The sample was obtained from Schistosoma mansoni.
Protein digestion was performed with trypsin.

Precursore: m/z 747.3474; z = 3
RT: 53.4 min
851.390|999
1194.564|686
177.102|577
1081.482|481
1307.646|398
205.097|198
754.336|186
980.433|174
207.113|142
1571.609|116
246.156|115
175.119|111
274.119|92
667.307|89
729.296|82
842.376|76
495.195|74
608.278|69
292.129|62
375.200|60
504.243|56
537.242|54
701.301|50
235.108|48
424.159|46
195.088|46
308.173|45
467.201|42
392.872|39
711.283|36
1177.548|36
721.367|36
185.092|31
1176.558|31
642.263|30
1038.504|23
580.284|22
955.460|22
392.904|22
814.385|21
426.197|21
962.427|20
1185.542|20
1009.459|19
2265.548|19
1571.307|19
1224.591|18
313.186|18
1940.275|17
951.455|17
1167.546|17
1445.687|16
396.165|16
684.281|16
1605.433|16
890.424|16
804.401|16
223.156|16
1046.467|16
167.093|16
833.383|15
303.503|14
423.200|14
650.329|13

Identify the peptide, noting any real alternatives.
GFSFANDGHILTEPSYEEAR
Estimated confidence: 0.99

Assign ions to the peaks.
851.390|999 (y7)
1194.564|686 (y10)
177.102|577 (a2)
1081.482|481 (y9)
1307.646|398 (y11)
205.097|198 (b2)
754.336|186 (y6)
980.433|174 (y8)
207.113|142 (internal-FS-CO)
1571.609|116 (?)
246.156|115 (y2)
175.119|111 (y1)
274.119|92 (b3-H2O)
667.307|89 (y5)
729.296|82 (?)
842.376|76 (?)
495.195|74 (?)
608.278|69 (?)
292.129|62 (b3)
375.200|60 (y3)
504.243|56 (y4)
537.242|54 (?)
701.301|50 (?)
235.108|48 (internal-FS)
424.159|46 (internal-NDGH)
195.088|46 (internal-GH)
308.173|45 (internal-GHI)
467.201|42 (b9²⁺)
392.872|39 (?)
711.283|36 (?)
1177.548|36 (y10-NH3)
721.367|36 (?)
185.092|31 (internal-PS)
1176.558|31 (y10-H2O)
642.263|30 (?)
1038.504|23 (?)
580.284|22 (b11²⁺)
955.460|22 (?)
392.904|22 (?)
814.385|21 (?)
426.197|21 (y7²⁺)
962.427|20 (y8-H2O)
1185.542|20 (?)
1009.459|19 (y18-H2O²⁺)
2265.548|19 (?)
1571.307|19 (?)
1224.591|18 (?)
313.186|18 (?)
1940.275|17 (?)
951.455|17 (?)
1167.546|17 (?)
1445.687|16 (?)
396.165|16 (?)
684.281|16 (?)
1605.433|16 (?)
890.424|16 (?)
804.401|16 (?)
223.156|16 (?)
1046.467|16 (b10)
167.093|16 (internal-GH-CO)
833.383|15 (y7-H2O)
303.503|14 (?)
423.200|14 (internal-DGHI)
650.329|13 (?)

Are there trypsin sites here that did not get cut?
It has none.

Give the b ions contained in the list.
b2, b3, b9, b10 and b11.